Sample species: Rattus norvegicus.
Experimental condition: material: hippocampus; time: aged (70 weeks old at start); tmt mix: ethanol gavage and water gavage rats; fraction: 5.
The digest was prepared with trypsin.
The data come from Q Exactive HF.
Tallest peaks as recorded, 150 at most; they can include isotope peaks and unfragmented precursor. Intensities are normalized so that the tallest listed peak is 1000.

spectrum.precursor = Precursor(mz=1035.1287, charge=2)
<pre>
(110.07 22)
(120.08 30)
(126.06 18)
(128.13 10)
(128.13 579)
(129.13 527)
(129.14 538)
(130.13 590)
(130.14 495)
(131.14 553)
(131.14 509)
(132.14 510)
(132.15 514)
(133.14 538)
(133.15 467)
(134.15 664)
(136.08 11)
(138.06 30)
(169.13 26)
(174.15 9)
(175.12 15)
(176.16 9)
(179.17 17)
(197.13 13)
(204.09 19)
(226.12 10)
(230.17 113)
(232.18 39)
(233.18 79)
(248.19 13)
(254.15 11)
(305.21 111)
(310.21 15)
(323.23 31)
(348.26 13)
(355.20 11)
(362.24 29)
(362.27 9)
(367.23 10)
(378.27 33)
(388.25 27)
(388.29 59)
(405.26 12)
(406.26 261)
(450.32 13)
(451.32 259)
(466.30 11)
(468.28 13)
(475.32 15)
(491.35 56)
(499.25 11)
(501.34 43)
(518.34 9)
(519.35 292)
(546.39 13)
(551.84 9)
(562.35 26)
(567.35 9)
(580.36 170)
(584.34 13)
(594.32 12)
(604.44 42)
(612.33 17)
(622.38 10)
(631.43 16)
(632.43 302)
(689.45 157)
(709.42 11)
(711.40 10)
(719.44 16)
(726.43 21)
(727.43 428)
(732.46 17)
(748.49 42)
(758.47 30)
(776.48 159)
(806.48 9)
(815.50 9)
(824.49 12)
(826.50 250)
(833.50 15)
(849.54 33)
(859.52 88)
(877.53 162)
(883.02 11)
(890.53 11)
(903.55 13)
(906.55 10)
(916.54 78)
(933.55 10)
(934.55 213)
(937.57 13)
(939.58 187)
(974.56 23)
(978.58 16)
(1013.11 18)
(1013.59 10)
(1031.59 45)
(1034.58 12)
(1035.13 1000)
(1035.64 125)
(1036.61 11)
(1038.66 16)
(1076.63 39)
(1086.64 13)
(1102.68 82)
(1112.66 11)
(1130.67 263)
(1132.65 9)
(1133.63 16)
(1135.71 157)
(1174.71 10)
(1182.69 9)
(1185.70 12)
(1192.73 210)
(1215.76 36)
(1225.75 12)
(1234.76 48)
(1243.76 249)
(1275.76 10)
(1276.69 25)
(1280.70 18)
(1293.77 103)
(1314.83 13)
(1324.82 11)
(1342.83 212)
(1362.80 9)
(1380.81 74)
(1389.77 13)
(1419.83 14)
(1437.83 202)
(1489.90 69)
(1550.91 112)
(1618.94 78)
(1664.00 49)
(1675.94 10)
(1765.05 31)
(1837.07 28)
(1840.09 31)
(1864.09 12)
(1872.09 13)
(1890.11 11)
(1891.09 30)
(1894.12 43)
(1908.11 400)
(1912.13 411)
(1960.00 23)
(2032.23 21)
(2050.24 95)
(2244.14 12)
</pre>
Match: (tmtpro)-TILGSTGPVLVFEK(tmtpro)
Certainty: 0.99
PTMs: a TMTpro tag on the N-terminus and a TMTpro tag on K14 | Chemical formula: C84[13C]14H163N17[15N]4O26 | Calculated monoisotopic mass: 2068.2429 Da | Mass error: -0.0 ppm | Intensity explained: 84% | Cleavages seen: 13 of 13 | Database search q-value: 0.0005 | Precursor neutral mass: 2068.243 Da
Marked peaks:
- 1035.13: prec++
- 134.15: reporter
- 130.13: reporter
- 128.13: reporter
- 131.14: reporter
- 129.14: reporter
- 133.14: reporter
- 129.13: reporter
- 132.15: reporter
- 132.14: reporter
- 131.14: reporter
- 130.14: reporter
- 133.15: reporter
- 727.43: y3
- 632.43: b3
- 519.35: b2
- 1130.67: b9
- 406.26: b1
- 451.32: y1
- 826.50: y4
- 1243.76: b10
- 934.55: b7
- 1342.83: b11
- 1192.73: y8
- 1437.83: y11
- 939.58: y5
- 580.36: y2
- 877.53: b6
- 776.48: b5
- 689.45: b4
- 1135.71: y7
- 1035.64: prec++ iso1
- 1550.91: y12
- 305.21: intact tag
- 1293.77: y9
- 859.52: b6-H2O
- 1102.68: a9
- 1618.94: b13
- 916.54: b7-H2O
- 1380.81: y10
- 1489.90: b12
- 491.35: a2
- 1664.00: y13
- 501.34: b2-H2O
- 748.49: a5
- 604.44: a3
- 1215.76: a10
- 849.54: a6
- 378.27: a1
- 120.08: immonium F
- 758.47: b5-H2O
- 169.13: int PV-CO
- 562.35: y2-H2O
- 1038.66: y6
- 310.21: int PVL
- 1419.83: y11-H2O
- 1314.83: a11
- 197.13: int PV
- 1225.75: b10-H2O
- 709.42: y3-H2O
- 355.20: int TGPV
- 254.15: int GPV
- 1324.82: b11-H2O
- 1112.66: b9-H2O
- 367.23: int GPVL
- 1174.71: y8-H2O
- 1013.59: b8-H2O
- 128.13: reporter
- 1275.76: y9-H2O
- 1362.80: y10-H2O